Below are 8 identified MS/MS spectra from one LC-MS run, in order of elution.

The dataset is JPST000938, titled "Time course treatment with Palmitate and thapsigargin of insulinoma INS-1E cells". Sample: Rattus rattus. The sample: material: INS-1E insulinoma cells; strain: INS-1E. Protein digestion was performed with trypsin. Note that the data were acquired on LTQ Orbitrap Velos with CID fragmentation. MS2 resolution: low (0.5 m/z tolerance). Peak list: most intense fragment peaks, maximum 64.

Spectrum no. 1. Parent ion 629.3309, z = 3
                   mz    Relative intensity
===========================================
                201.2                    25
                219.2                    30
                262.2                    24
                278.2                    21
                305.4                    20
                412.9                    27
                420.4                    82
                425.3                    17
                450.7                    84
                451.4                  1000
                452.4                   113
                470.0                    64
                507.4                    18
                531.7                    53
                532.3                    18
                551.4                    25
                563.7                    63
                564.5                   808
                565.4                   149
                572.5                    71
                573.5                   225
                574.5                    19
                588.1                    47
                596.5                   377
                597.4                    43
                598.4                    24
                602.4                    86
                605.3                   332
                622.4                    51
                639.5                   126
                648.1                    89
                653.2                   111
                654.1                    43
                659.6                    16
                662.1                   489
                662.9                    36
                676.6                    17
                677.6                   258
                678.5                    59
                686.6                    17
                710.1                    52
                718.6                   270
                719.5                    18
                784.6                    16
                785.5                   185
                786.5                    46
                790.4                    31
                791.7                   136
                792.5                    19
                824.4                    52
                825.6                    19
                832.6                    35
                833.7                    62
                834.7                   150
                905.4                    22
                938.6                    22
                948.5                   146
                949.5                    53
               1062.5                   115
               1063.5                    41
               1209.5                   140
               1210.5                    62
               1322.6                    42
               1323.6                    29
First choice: [iTRAQ8plex]-DSDYYNM[Oxidation]LLK[iTRAQ8plex]
Probability: 99%
Observed mass: 1884.971 Da
Fragment ions: 451.4 is y1, 564.5 is y2, 677.6 is y3, 412.9 is y4^2, 938.6 is y5, 470.0 is y5^2, 551.4 is y6^2, 420.4 is b1, 507.4 is b2, 622.4 is b3, 785.5 is b4, 948.5 is b5, 1062.5 is b6, 1209.5 is b7, 605.3 is b7^2, 1322.6 is b8, 662.1 is b8^2, 718.6 is b9^2, 659.6 is y3-H2O, 596.5 is b7-H2O^2, 452.4 is y1+i, 565.4 is y2+i, 678.5 is y3+i, 786.5 is b4+i, 949.5 is b5+i, 1063.5 is b6+i, 1210.5 is b7+i, 1323.6 is b8+i

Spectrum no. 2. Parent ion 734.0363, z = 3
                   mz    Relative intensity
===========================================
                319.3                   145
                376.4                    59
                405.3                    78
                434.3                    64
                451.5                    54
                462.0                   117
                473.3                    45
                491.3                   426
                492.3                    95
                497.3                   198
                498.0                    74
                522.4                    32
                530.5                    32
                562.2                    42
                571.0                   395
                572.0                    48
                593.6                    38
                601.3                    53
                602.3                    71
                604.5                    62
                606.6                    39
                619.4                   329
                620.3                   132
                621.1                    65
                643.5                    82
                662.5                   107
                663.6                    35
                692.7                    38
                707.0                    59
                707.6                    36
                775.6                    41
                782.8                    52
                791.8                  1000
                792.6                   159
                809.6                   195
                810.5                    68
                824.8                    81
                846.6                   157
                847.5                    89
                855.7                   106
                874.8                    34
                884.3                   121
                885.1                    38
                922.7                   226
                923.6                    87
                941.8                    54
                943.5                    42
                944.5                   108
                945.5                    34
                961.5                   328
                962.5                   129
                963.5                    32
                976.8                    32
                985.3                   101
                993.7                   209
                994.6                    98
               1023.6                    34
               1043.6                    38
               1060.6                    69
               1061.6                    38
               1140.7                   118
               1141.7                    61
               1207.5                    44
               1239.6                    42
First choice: [iTRAQ8plex]-ATANFLAM[Oxidation]VDNLQGDSGR
Probability: 99%
Observed mass: 2199.087 Da
Fragment ions: 319.3 is y3, 434.3 is y4, 491.3 is y5, 619.4 is y6, 961.5 is y9, 1060.6 is y10, 604.5 is y11^2, 376.4 is b1, 662.5 is b4, 809.6 is b5, 922.7 is b6, 462.0 is b6^2, 993.7 is b7, 1140.7 is b8, 571.0 is b8^2, 791.8 is b12^2, 855.7 is b13^2, 884.3 is b14^2, 985.3 is b16^2, 473.3 is y5-H2O, 601.3 is y6-H2O, 602.3 is y6-NH3, 943.5 is y9-H2O, 944.5 is y9-NH3, 1043.6 is y10-NH3, 530.5 is b3-H2O, 846.6 is y8 or b13-H2O^2, 492.3 is y5+i, 620.3 is y6+i, 663.6 is b4+i, 810.5 is b5+i, 923.6 is b6+i, 945.5 is y9-NH3+i, 962.5 is y9+i, 994.6 is b7+i, 1061.6 is y10+i, 1141.7 is b8+i

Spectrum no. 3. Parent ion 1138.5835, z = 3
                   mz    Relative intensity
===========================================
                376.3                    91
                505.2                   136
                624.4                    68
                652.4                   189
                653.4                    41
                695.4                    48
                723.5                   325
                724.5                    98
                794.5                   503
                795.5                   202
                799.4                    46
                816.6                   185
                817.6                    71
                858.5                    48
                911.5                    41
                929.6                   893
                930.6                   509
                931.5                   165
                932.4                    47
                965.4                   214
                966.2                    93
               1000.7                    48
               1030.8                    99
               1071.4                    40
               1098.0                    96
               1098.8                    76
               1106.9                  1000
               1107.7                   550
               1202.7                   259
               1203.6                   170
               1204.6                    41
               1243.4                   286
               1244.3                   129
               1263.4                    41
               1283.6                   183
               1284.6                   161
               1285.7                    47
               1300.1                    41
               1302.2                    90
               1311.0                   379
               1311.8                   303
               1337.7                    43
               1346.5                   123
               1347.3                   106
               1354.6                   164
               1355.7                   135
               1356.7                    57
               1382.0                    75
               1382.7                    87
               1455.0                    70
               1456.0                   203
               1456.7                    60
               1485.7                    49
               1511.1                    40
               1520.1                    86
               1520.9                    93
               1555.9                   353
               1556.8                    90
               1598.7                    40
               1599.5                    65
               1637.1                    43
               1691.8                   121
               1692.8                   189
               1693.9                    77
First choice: [iTRAQ8plex]-AEFAAPPVDAPDRGYVVPNVDLPPLC[Carbamidomethyl]SSR
Probability: 90%
Observed mass: 3412.729 Da
Fragment ions: 816.6 is y7, 929.6 is y8, 1354.6 is y12, 858.5 is y15^2, 965.4 is y17^2, 1071.4 is y19^2, 1106.9 is y20^2, 1311.0 is y24^2, 1346.5 is y25^2, 1382.0 is y26^2, 1520.1 is y28^2, 376.3 is b1, 505.2 is b2, 652.4 is b3, 723.5 is b4, 794.5 is b5, 1202.7 is b9, 1485.7 is b12, 1030.8 is b17^2, 1243.4 is b21^2, 799.4 is y7-NH3, 911.5 is y8-H2O, 624.4 is a3, 695.4 is a4, 653.4 is b3+i, 724.5 is b4+i, 795.5 is b5+i, 817.6 is y7+i, 930.6 is y8+i, 1203.6 is b9+i, 1355.7 is y12+i

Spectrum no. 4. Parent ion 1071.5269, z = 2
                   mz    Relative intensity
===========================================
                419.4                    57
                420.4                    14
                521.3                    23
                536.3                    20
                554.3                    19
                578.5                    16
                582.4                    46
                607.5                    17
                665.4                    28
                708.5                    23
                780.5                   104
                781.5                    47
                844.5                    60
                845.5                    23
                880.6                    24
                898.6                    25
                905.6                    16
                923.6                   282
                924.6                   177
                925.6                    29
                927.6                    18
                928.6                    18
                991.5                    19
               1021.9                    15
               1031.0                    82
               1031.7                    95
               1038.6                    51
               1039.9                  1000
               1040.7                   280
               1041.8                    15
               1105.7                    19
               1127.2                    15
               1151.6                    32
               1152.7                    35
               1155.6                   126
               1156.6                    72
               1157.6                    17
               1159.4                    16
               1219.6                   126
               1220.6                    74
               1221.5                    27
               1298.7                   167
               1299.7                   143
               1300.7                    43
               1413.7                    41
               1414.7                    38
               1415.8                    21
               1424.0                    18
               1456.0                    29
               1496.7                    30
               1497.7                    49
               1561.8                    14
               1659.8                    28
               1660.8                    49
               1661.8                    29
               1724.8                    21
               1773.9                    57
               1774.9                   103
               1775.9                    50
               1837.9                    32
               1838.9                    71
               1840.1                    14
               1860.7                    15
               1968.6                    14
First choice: [iTRAQ8plex]-NYM[Oxidation]DFLDSQTATFIR
Probability: 99%
Observed mass: 2141.039 Da
Fragment ions: 607.5 is y5, 708.5 is y6, 923.6 is y8, 1038.6 is y9, 1151.6 is y10, 1298.7 is y11, 1413.7 is y12, 419.4 is b1, 582.4 is b2, 844.5 is b4, 1219.6 is b7, 905.6 is y8-H2O, 1837.9 is b13-NH3, 420.4 is b1+i, 845.5 is b4+i, 924.6 is y8+i, 1220.6 is b7+i, 1299.7 is y11+i, 1414.7 is y12+i

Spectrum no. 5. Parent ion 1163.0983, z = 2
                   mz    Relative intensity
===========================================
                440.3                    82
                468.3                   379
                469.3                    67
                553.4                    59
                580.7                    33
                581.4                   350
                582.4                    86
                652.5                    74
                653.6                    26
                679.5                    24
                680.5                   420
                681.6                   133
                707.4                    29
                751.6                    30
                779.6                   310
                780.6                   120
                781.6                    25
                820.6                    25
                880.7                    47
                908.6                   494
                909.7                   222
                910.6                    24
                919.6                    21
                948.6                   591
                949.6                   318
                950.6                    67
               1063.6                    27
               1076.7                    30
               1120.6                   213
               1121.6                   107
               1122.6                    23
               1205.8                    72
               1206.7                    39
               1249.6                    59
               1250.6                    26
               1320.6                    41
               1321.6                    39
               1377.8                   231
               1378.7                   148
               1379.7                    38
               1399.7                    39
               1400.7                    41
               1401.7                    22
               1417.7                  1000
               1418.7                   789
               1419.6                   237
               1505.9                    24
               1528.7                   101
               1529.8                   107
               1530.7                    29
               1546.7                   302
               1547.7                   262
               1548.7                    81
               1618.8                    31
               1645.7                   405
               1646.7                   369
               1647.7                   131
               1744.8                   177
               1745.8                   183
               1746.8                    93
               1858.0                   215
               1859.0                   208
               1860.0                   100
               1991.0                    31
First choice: [iTRAQ8plex]-YLVVEPAEGDGALC[Carbamidomethyl]LVC[Carbamidomethyl]R
Probability: 99%
Observed mass: 2324.182 Da
Fragment ions: 707.4 is y5, 820.6 is y6, 948.6 is y8, 1063.6 is y9, 1120.6 is y10, 1249.6 is y11, 1320.6 is y12, 1417.7 is y13, 1546.7 is y14, 1645.7 is y15, 1744.8 is y16, 1858.0 is y17, 468.3 is b1, 581.4 is b2, 680.5 is b3, 779.6 is b4, 908.6 is b5, 1076.7 is b7, 1205.8 is b8, 1377.8 is b10, 1505.9 is b12, 1618.8 is b13, 1991.0 is b16, 1399.7 is y13-H2O, 1400.7 is y13-NH3, 1528.7 is y14-H2O, 1529.8 is y14-NH3, 440.3 is a1, 553.4 is a2, 652.5 is a3, 751.6 is a4, 880.7 is a5, 469.3 is b1+i, 582.4 is b2+i, 681.6 is b3+i, 780.6 is b4+i, 909.7 is b5+i, 949.6 is y8+i, 1121.6 is y10+i, 1206.7 is b8+i, 1250.6 is y11+i, 1321.6 is y12+i, 1378.7 is b10+i, 1401.7 is y13-NH3+i, 1418.7 is y13+i, 1530.7 is y14-NH3+i, 1547.7 is y14+i, 1646.7 is y15+i, 1745.8 is y16+i, 1859.0 is y17+i

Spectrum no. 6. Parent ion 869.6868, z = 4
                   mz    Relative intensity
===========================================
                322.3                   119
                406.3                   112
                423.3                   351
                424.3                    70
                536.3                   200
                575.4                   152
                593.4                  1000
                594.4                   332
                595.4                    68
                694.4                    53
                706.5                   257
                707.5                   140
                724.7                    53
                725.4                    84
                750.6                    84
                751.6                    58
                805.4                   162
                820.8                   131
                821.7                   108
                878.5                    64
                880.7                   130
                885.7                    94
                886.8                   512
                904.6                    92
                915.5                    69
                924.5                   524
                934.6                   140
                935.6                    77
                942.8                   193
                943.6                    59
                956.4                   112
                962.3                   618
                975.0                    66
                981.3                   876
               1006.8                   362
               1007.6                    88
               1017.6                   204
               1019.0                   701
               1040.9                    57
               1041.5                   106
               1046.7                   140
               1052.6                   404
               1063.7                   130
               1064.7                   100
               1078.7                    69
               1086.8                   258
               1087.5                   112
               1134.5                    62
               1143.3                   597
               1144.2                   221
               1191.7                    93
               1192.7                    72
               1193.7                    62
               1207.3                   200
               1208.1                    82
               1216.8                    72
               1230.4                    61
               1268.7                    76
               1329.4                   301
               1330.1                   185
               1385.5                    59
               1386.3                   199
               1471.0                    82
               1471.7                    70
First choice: [iTRAQ8plex]-TPSQEGLPLEHM[Oxidation]AGDQC[Carbamidomethyl]IQEDLLGLTFR
Probability: 90%
Observed mass: 3474.718 Da
Fragment ions: 322.3 is y2, 423.3 is y3, 536.3 is y4, 593.4 is y5, 706.5 is y6, 934.6 is y8, 1063.7 is y9, 1191.7 is y10, 750.6 is y19^3, 1230.4 is y21^2, 406.3 is b1, 904.6 is b6, 1017.6 is b7, 942.8 is b15^2, 1006.8 is b16^2, 1086.8 is b17^2, 1143.3 is b18^2, 1207.3 is b19^2, 1329.4 is b21^2, 1471.0 is b24^2, 575.4 is y5-H2O, 820.8 is b12^2 or y21^3, 424.3 is y3+i, 594.4 is y5+i, 707.5 is y6+i, 935.6 is y8+i, 1064.7 is y9+i, 1192.7 is y10+i

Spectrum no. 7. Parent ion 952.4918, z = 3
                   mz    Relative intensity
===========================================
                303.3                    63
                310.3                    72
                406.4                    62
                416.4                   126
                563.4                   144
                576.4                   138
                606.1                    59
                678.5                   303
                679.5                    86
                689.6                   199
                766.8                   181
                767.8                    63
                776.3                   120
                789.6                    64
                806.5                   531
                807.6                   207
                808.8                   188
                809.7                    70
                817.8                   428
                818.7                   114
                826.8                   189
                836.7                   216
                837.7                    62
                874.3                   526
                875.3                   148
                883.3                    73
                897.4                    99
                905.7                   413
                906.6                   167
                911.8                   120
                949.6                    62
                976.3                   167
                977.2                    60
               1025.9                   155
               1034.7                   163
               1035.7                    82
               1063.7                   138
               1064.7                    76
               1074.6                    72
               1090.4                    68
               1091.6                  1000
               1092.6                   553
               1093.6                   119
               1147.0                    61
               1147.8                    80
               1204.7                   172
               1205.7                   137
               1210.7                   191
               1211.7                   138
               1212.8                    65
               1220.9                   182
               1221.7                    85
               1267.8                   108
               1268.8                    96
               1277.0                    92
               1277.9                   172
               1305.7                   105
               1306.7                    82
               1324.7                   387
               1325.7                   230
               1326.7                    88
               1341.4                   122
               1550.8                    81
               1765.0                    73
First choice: [iTRAQ8plex]-TGILM[Oxidation]LNM[Oxidation]GGPETLGEVQDFLQR
Probability: 99%
Observed mass: 2854.454 Da
Fragment ions: 303.3 is y2, 416.4 is y3, 563.4 is y4, 678.5 is y5, 806.5 is y6, 905.7 is y7, 1034.7 is y8, 1091.6 is y9, 1204.7 is y10, 1305.7 is y11, 897.4 is y16^2, 406.4 is b1, 576.4 is b3, 689.6 is b4, 836.7 is b5, 949.6 is b6, 1063.7 is b7, 1210.7 is b8, 606.1 is b8^2, 1267.8 is b9, 1324.7 is b10, 1550.8 is b12, 776.3 is b12^2, 826.8 is b13^2, 1765.0 is b14, 883.3 is b14^2, 911.8 is b15^2, 976.3 is b16^2, 1025.9 is b17^2, 1220.9 is b20^2, 1341.4 is b22^2, 789.6 is y6-NH3, 1074.6 is y9-NH3, 817.8 is b13-H2O^2, 874.3 is b14-H2O^2, 679.5 is y5+i, 807.6 is y6+i, 837.7 is b5+i, 906.6 is y7+i, 1035.7 is y8+i, 1064.7 is b7+i, 1092.6 is y9+i, 1205.7 is y10+i, 1211.7 is b8+i, 1268.8 is b9+i, 1306.7 is y11+i, 1325.7 is b10+i

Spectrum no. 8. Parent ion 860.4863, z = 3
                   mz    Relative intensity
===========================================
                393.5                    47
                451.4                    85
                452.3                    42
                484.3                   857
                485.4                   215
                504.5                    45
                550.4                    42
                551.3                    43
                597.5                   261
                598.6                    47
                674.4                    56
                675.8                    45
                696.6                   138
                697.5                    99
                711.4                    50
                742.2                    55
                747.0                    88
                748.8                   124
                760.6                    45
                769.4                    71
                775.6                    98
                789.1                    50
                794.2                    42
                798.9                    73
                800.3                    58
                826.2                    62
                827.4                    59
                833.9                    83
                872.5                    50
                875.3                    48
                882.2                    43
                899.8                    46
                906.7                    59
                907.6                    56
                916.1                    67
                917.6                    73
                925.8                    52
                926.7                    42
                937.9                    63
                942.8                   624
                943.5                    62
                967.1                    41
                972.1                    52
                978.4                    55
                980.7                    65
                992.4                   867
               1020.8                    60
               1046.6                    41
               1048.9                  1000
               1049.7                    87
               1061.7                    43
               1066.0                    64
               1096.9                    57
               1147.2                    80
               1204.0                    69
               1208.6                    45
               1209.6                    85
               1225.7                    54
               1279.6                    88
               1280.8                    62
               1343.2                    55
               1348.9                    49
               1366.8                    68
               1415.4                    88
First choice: [iTRAQ8plex]-VGQYEVDLASFEQLVLPVLR
Probability: 90%
Observed mass: 2578.437 Da
Fragment ions: 484.3 is y4, 597.5 is y5, 696.6 is y6, 937.9 is y8, 980.7 is b6, 1208.6 is b8, 1279.6 is b9, 1366.8 is b10, 942.8 is b14^2, 992.4 is b15^2, 1048.9 is b16^2, 485.4 is y4+i, 598.6 is y5+i